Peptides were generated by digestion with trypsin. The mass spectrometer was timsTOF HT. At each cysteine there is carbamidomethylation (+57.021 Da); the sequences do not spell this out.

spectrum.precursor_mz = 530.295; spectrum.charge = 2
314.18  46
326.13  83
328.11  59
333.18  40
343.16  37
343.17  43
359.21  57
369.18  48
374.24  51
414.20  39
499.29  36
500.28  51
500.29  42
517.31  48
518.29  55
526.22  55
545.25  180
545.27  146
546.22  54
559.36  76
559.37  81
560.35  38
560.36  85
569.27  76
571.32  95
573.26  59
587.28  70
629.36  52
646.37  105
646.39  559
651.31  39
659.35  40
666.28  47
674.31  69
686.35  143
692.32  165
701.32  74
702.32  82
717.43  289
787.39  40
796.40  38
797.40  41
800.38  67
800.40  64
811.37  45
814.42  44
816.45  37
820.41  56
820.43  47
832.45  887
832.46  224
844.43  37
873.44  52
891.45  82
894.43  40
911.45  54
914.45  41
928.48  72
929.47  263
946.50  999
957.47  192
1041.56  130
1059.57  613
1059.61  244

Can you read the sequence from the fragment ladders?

The precursor is at m/z 530.295, its charge is 2+, and its neutral mass is 1058.575 Da.

y series, C-terminal residue first, counted from water plus a proton (19.018):
y(n) 374.24: +355.22 = residues not identified by this step
y(n) 559.36: +185.12 = a gap that may be G + K (this step gives no order)
y(n) 646.39: +87.03 = S
y(n) 717.43: +71.04 = A
y(n) 832.45: +115.02 = D
y(n) 946.50: +114.05 = N
Remaining mass between the last y ion and MH+: 113.08 = L/I

Start at 1.007 (a proton) and follow the b series from the N-terminus:
b(n) 343.16: +342.15 = residues not identified by this step
b(n) 414.20: +71.04 = A
b(n) 686.35: +272.15 = residues not identified by this step
b(n) 814.42: +128.07 = Q
MH+ less water exceeds the last b ion by 227.15, corresponding to a gap that may be A + R, or K + V (this step gives no order)

Sequence with mass gaps: LNDAS[185.12]Q[227.15]. I and L are not distinguished.

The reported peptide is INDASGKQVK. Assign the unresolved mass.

GK weighs 185.116, for the gap of 185.12.
VK weighs 227.163, for the gap of 227.15.
Peptide mass: 1058.572 Da (calculated).

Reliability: secure
Fragment assignments: internal GKQ at 314.18, b3-NH3 at 326.13, b3 at 343.16, y7(2+) at 359.21, y3 at 374.24, b4 at 414.20, y5 at 559.36, y6-NH3 at 629.36, y6 at 646.39, b7 at 686.35, y7 at 717.43, b8-H2O at 796.40, b8 at 814.42, y8 at 832.45, y9-H2O at 928.48, y9-NH3 at 929.47, y9 at 946.50, precursor at 1059.57